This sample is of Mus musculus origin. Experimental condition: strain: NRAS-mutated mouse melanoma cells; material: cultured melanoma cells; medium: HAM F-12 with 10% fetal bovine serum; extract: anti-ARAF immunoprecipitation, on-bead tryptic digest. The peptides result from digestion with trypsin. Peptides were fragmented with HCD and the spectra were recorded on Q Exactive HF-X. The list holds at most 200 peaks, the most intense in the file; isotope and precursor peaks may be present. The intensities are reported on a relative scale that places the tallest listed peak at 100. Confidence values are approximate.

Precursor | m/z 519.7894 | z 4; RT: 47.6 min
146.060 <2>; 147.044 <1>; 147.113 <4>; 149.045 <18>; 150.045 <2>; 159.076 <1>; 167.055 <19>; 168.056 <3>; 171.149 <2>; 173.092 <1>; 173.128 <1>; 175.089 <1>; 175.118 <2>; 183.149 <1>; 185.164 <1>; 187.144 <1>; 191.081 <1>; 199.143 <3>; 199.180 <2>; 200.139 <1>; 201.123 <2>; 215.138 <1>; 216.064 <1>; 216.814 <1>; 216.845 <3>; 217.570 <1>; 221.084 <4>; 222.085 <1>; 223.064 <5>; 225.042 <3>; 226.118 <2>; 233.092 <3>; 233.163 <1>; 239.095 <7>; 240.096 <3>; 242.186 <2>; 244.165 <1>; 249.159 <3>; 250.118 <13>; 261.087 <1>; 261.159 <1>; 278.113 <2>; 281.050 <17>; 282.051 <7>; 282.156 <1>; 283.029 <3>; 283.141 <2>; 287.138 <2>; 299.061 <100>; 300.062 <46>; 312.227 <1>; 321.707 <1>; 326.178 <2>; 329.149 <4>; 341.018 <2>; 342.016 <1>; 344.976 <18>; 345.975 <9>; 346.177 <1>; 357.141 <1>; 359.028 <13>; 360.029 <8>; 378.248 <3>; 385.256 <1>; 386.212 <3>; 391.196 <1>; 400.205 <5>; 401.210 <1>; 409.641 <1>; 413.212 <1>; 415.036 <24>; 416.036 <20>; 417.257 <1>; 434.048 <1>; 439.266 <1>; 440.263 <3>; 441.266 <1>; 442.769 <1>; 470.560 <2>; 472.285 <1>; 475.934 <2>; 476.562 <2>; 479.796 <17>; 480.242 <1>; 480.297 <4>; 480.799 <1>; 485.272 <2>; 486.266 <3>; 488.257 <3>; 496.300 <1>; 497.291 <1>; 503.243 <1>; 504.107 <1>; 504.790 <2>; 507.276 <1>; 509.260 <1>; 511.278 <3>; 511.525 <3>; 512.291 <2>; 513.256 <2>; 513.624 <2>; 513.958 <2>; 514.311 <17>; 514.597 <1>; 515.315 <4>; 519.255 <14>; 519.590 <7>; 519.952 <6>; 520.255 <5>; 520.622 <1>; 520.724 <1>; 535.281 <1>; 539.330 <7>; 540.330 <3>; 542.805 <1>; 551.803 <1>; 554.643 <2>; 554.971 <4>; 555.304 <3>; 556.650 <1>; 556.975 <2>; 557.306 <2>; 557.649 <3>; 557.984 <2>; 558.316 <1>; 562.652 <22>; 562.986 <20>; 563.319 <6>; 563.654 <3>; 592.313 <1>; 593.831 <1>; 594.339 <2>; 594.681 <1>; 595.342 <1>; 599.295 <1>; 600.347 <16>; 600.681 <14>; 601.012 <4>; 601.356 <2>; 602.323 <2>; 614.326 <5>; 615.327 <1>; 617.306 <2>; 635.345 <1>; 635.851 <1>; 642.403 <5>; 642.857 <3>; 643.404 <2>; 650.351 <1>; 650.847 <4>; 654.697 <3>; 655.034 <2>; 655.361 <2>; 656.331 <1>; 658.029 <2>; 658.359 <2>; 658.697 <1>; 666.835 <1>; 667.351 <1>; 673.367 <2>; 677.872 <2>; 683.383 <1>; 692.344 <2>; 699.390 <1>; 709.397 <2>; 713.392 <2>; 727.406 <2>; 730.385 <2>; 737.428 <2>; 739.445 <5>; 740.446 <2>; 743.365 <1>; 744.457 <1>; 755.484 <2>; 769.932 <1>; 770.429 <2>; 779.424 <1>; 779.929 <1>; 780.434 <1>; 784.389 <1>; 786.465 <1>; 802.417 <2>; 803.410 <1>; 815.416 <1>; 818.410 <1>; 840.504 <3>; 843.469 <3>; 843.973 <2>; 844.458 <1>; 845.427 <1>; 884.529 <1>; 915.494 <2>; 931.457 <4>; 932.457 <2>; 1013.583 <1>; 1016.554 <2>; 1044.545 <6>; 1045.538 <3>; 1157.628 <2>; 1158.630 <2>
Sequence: NYIFLRNAAEELKPRNK (confident, 99%)
Mods: none
Chemical formula: C93H150N28O26
Calculated mass: 2075.1276 Da
Bonds covered: 15 of 16
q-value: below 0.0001
Organism: Mus musculus
Stretches of unproven order: N7-A8
Marked peaks:
| m/z | ion |
|---|---|
| 147.113 | y1 |
| 261.159 | y2 |
| 417.257 | y3 |
| 514.311 | y4 |
| 642.403 | y5 |
| 321.707 | y5++ |
| 755.484 | y6 |
| 378.248 | y6++ |
| 884.529 | y7 |
| 442.769 | y7++ |
| 1013.583 | y8 |
| 542.805 | y9++ |
| 635.345 | y11++ |
| 713.392 | y12++ |
| 475.934 | y12+++ |
| 769.932 | y13++ |
| 513.624 | y13+++ |
| 843.469 | y14++ |
| 562.652 | y14+++ |
| 600.347 | y15+++ |
| 654.697 | y16+++ |
| 278.113 | b2 |
| 391.196 | b3 |
| 496.300 | y4-H2O |
| 261.087 | b2-NH3 |
| 488.257 | b8-NH3++ |
| 250.118 | a2 |
| 513.958 | y13+++ M+1 |
| 515.315 | y4 M+1 |
| 562.986 | y14+++ M+1 |
| 563.319 | y14+++ M+2 |
| 563.654 | y14+++ M+3 |
| 600.681 | y15+++ M+1 |
| 601.012 | y15+++ M+2 |
| 635.851 | y11++ M+1 |
| 643.404 | y5 M+1 |
| 655.034 | y16+++ M+1 |
| 770.429 | y13++ M+1 |
| 843.973 | y14++ M+1 |